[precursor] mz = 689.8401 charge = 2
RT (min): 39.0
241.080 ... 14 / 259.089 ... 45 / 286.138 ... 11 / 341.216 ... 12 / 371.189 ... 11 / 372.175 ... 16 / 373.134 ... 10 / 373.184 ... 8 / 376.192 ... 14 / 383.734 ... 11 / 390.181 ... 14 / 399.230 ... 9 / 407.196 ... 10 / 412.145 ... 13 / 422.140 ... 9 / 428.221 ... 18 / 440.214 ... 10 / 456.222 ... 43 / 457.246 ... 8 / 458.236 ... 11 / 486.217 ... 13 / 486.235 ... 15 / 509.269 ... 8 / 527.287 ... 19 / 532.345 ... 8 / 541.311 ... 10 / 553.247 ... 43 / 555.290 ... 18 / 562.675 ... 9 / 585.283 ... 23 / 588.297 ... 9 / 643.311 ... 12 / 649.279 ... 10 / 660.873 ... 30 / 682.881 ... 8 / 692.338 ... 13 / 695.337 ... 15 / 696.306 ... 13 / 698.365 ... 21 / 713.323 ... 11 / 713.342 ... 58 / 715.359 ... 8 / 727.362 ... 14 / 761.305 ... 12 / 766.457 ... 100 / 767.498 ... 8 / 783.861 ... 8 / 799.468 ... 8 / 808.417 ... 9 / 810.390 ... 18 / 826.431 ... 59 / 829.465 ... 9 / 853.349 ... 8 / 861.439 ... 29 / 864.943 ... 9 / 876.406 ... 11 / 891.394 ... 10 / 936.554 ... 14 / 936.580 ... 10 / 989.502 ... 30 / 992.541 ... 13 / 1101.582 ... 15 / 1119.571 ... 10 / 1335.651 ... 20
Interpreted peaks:
- y2-H2O, 259.089
- b3, 341.216
- internal-ADAI, 371.189
- y3-H2O, 372.175
- internal-DADA, 373.134
- y3, 390.181
- b5-H2O, 509.269
- b5, 527.287
- y4, 553.247
- b7-H2O, 695.337
- b7-NH3, 696.306
- b7, 713.342
- b8-H2O, 808.417
- b8, 826.431
- b9, 989.502
Leading candidate: VLQDADAIYLEE
Posterior probability: 0.85
Not ruled out: none of these (0.15)
Modified residues: none
Theoretical neutral mass: 1377.6664 Da
Precursor mass error: -0.5 ppm
Share of listed intensity explained: 33%
Cleavages seen: 5 of 11
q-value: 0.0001
Protein: GMP synthase [glutamine-hydrolyzing] (guaA, B8GVI7)
Species: Caulobacter vibrioides
Termini: one end was not made by the enzyme
Order taken from the database: V1-Q3, D4-A5, D6-A7, L10-E12

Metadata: The sample was prepared from Caulobacter vibrioides NA1000. Conditions of this sample: strain: NA1000; medium: PYE. Cleaved with trypsin. MS used: timsTOF Pro.